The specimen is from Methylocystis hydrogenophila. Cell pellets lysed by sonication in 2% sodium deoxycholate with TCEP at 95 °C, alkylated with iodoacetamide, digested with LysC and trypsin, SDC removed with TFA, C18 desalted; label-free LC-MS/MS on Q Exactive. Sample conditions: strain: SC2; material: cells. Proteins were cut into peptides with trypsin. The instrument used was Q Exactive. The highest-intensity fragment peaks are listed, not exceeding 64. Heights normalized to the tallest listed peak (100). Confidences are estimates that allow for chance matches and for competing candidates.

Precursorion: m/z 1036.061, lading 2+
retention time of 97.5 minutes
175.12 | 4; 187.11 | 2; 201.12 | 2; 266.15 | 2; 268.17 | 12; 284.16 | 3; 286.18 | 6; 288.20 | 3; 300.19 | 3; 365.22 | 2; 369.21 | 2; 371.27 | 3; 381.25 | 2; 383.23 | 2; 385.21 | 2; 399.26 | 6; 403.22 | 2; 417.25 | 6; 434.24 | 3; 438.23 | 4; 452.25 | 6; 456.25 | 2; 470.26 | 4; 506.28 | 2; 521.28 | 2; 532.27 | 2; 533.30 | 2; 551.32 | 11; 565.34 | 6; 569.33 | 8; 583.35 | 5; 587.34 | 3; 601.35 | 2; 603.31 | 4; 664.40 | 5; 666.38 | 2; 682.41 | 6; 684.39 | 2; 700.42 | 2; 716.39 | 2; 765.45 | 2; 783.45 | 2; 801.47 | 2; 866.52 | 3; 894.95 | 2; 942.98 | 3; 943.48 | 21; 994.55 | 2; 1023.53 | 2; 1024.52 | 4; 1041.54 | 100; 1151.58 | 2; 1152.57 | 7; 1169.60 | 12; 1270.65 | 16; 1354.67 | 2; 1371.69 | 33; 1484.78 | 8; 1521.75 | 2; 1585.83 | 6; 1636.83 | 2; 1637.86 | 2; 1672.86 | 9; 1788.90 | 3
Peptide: VSVISTITTQPPMIADELR
Conf.: firm
Also possible: none found
PTMs: none | Elemental formula: C90H155N23O30S | Bonds covered: 15 of 18 | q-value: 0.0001 | Neutral mass: 2070.107 Da | Residues the ladder does not order: V1-S2, P11-M13
Assigned peaks:
175.12 | 4 <y1>; 187.11 | 2 <b2>; 201.12 | 2 <IS internal>; 266.15 | 2 <n/a>; 268.17 | 12 <b3-H2O>; 284.16 | 3 <n/a>; 286.18 | 6 <b3>; 288.20 | 3 <y2>; 300.19 | 3 <SVI internal>; 365.22 | 2 <n/a>; 369.21 | 2 <n/a>; 371.27 | 3 <a4>; 381.25 | 2 <b4-H2O>; 383.23 | 2 <n/a>; 385.21 | 2 <n/a>; 399.26 | 6 <b4>; 403.22 | 2 <STIT internal>; 417.25 | 6 <y3>; 434.24 | 3 <n/a>; 438.23 | 4 <n/a>; 452.25 | 6 <n/a>; 456.25 | 2 <n/a>; 470.26 | 4 <n/a>; 506.28 | 2 <n/a>; 521.28 | 2 <y9++>; 532.27 | 2 <y4>; 533.30 | 2 <n/a>; 551.32 | 11 <n/a>; 565.34 | 6 <n/a>; 569.33 | 8 <b6-H2O>; 583.35 | 5 <n/a>; 587.34 | 3 <b6>; 601.35 | 2 <n/a>; 603.31 | 4 <y5>; 664.40 | 5 <n/a>; 666.38 | 2 <n/a>; 682.41 | 6 <b7-H2O>; 684.39 | 2 <n/a>; 700.42 | 2 <b7>; 716.39 | 2 <y6>; 765.45 | 2 <n/a>; 783.45 | 2 <n/a>; 801.47 | 2 <b8>; 866.52 | 3 <n/a>; 894.95 | 2 <n/a>; 942.98 | 3 <n/a>; 943.48 | 21 <n/a>; 994.55 | 2 <n/a>; 1023.53 | 2 <y9-H2O>; 1024.52 | 4 <y9-NH3>; 1041.54 | 100 <y9>; 1151.58 | 2 <y10-H2O>; 1152.57 | 7 <y10-NH3>; 1169.60 | 12 <y10>; 1270.65 | 16 <y11>; 1354.67 | 2 <y12-NH3>; 1371.69 | 33 <y12>; 1484.78 | 8 <y13>; 1521.75 | 2 <n/a>; 1585.83 | 6 <y14>; 1636.83 | 2 <n/a>; 1637.86 | 2 <b16-NH3>; 1672.86 | 9 <y15>; 1788.90 | 3 <n/a>